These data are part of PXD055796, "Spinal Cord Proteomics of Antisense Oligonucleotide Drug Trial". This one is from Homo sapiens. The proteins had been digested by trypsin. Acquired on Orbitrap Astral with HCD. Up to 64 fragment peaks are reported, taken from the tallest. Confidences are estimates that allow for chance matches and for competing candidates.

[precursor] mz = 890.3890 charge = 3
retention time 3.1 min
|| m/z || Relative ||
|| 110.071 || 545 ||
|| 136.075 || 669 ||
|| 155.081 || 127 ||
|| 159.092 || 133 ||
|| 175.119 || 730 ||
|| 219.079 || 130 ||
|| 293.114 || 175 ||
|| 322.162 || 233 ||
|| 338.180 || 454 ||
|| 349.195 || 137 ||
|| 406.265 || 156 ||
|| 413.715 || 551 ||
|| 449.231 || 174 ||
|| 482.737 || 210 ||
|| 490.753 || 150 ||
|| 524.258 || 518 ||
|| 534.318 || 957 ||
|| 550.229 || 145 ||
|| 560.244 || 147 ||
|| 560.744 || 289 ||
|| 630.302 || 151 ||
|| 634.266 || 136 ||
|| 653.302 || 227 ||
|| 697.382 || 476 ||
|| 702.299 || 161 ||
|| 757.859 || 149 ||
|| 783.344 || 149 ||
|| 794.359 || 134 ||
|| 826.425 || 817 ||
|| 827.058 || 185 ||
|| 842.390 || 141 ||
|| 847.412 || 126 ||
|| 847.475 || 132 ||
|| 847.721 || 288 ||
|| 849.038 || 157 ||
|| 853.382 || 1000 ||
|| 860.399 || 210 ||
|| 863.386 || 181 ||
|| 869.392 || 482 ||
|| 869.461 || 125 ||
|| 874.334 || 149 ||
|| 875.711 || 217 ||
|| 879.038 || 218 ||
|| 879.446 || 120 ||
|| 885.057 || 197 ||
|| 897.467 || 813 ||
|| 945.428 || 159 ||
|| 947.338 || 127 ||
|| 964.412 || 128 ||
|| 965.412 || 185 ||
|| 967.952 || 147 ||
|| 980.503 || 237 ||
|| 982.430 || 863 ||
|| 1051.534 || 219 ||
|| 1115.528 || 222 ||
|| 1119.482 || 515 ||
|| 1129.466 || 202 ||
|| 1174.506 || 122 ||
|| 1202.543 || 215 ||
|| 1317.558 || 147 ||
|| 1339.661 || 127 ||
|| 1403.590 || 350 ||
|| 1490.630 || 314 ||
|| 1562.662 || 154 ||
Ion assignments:
y1	175.119
y2	338.180
y3	524.258
y4	653.302
y6	853.382
y7	982.430
y8	1119.482
y8²⁺	560.244
b1	406.265
b2	534.318
b3	697.382
b4	826.425
b5	897.467
b7	1115.528
y7-H2O	964.412
y7-NH3	965.412
y11-CH4SO	1403.590
y12-CH4SO	1490.630
b5-H2O	879.446
b6-CH4SO	980.503
b7-CH4SO	1051.534
a5	869.461
internal AM(+15.99)	219.079
internal YE	293.114
imm H	110.071
imm Y	136.075
imm W	159.092
What it could be:
#1 (+304.21)-TQYEAM(+15.99)ASSNM(+15.99)HEAEEWYR - near certain
Modified residues: a TMTpro tag on the N-terminus, oxidation on M6 and oxidation on M11
Formula: C107[13C]7H166N28[15N]2O40S2
Calculated monoisotopic mass: 2668.1495 Da
Matched intensity: 62%
Bond coverage: 13 of 18
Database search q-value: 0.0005
Protein match: Glial fibrillary acidic protein (GFAP, P14136)
Location: 240-258